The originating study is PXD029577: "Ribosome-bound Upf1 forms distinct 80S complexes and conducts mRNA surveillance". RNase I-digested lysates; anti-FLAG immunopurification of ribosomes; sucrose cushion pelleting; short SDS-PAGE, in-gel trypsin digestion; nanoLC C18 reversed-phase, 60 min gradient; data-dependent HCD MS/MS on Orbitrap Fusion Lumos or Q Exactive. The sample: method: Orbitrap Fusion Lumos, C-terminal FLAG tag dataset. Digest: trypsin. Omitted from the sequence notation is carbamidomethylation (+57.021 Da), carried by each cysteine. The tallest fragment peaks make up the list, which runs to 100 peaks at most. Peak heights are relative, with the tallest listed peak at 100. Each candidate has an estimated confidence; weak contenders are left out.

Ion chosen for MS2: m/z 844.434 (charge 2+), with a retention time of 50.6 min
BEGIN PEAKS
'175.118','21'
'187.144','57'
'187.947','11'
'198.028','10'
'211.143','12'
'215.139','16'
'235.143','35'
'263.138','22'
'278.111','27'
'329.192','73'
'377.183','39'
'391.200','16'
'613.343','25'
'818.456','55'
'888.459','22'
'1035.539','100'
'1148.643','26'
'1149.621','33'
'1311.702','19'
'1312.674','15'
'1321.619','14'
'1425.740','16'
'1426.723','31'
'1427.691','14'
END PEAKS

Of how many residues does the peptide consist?
It contains 14 residues.

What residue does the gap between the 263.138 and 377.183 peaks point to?
The distance between the peaks is 114.045, which fits the residue mass of asparagine (N), 114.043.

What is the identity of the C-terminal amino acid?
It is arginine (R).

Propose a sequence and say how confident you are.
VYNYIFQFGNIPGR
Confidence: near certain

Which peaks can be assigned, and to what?
175.118 (y1) | 211.143 (IP internal) | 235.143 (a2) | 263.138 (b2) | 329.192 (y3) | 377.183 (b3) | 391.200 (NYI internal) | 613.343 (y6) | 888.459 (y8) | 1035.539 (y9) | 1148.643 (y10) | 1311.702 (y11) | 1425.740 (y12)